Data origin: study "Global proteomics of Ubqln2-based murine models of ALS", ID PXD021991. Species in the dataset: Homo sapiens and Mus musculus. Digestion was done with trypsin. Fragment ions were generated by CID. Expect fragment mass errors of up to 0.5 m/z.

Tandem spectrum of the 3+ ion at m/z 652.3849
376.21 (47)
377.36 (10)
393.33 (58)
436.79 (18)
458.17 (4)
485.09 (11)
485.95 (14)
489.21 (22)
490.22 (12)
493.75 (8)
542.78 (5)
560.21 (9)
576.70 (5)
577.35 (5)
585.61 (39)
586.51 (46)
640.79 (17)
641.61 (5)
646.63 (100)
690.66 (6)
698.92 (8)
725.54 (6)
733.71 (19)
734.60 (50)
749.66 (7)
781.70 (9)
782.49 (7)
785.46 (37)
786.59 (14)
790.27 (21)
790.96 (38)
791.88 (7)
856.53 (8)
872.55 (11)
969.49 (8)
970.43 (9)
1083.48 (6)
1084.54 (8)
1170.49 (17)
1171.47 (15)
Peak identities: 376.21 (y1 +K[TMT6plex]); 489.21 (y2 +L); 560.21 (y3 +A); 785.46 (y5 +PQ); 393.33 (y5++); 872.55 (y6 +S); 436.79 (y6++); 493.75 (y7++ +N); 749.66 (y12++); 458.17 (b2 +[TMT6plex]-DL); 856.53 (b6); 969.49 (b7 +I); 1083.48 (b8 +N); 1170.49 (b9 +S); 585.61 (b9++); 733.71 (b12++ +PQA); 790.27 (b13++ +L); 576.70 (b9-H2O++); 646.63 (prec-H2O+++); 377.36 (y1 isotope); 786.59 (y5 isotope); 1171.47 (b9 isotope)
Peptide call: [TMT6plex]-DLPPFGINSPQALK[TMT6plex] (99%)
Modified residues: a TMT 6/10/11-plex tag on the N-terminus and a TMT 6/10/11-plex tag on K14 | Elemental formula: C85[13C]8H149N19[15N]2O24 | Precursor mass error: +1.8 ppm | Share of listed intensity explained: 65% | Backbone bonds with an ion: 8 of 13 | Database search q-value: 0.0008 | Neutral mass: 1954.133 Da